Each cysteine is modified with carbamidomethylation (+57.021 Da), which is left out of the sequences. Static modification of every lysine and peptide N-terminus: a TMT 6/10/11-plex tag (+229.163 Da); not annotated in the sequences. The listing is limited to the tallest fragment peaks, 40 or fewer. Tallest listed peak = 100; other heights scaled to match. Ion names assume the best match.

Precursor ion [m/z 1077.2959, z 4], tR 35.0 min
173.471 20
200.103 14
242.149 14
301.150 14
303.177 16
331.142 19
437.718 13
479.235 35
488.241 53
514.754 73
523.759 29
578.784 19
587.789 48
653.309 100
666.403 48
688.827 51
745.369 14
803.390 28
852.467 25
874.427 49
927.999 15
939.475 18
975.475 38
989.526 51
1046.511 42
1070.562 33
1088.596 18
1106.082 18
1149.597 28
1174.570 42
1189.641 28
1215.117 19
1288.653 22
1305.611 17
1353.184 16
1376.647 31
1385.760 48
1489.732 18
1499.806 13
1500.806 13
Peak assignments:
303.177,y3 +AGR
666.403,y6 +HLI
852.467,y8 +AD
989.526,y9 +H
1088.596,y10 +V
1189.641,y11 +T
1385.760,y13 +PV
1499.806,y14 +N
927.999,y17^2 +QVQ
1070.562,y20^2 +GLD
1106.082,y21^2 +A
1149.597,y22^2 +S
1215.117,y23^2 +M
1288.653,y24^2 +F
803.390,b5
874.427,b6 +A
975.475,b7 +T
1046.511,b8 +A
1174.570,b9 +Q
1305.611,b10 +M
1376.647,b11 +A
1489.732,b12 +I
200.103,int. AQ
242.149,int. LQ
301.150,int. TAQ
331.142,int. AQM
1500.806,y14 isotope
Sequence: VACQDATAQMAILQFMSAGLDQVQNPVTVHADHLIAGR
ID confidence: high
Mods: only the fixed ones
Formula: C182[13C]4H302N53[15N]O57S3
Calculated mass: 4305.1660 Da
Mass error: -2.7 ppm
Explained intensity: 60%
Bond coverage: 22 of 37
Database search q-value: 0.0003
Protein: Aconitate hydratase, mitochondrial (CTHT_0048840, G0SB45)
Precursor neutral mass: 4305.154 Da

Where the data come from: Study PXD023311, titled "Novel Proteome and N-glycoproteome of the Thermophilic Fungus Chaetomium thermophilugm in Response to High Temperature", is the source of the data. The sample analysed here came from Thermochaetoides thermophila. Conditions of this sample: strain: CGMCC 3.17990; material: mycelium; medium: CCM medium; time: 3 days growth; temperature: 30, 50 and 55 °C mixed in one TMT set; fraction: 18. Digestion of the proteins employed trypsin. Acquisition: HCD on Q Exactive Plus.